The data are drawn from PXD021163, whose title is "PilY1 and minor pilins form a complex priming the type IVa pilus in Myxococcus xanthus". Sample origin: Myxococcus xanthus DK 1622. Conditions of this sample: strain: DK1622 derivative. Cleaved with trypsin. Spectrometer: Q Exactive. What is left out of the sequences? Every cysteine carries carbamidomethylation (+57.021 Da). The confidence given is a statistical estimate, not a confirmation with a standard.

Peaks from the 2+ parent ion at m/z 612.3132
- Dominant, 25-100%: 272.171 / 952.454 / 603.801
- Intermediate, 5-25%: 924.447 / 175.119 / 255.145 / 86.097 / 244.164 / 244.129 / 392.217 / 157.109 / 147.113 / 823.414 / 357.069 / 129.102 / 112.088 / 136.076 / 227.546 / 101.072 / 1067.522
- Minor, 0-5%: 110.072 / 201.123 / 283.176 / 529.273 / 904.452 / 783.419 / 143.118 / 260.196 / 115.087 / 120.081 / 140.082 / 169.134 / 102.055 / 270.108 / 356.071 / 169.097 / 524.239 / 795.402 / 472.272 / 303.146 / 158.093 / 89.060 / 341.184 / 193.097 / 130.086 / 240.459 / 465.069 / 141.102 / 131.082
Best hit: RYFVEGAEPR (very strong)
PTMs: none
Molecular formula: C55H82N16O16
Monoisotopic mass: 1222.6095 Da
Explained intensity: 57%
From protein: Lipoprotein (MXAN_2423, Q1D9N0)
Protein's organism: Myxococcus xanthus
Order taken from the database: F3-E5, G6-A7
Peak labels:
102.06	Imm-E
112.09	Imm-R-NH3
120.08	Imm-F
136.08	Imm-Y
157.11	y1-H2O
158.09	y1-NH3
175.12	y1
255.15	y2-NH3
272.17	y2
303.15	b2-NH3
529.27	y5
603.80	prec-NH3^2
823.41	b7
904.45	y8
952.45	b8
1067.52	y9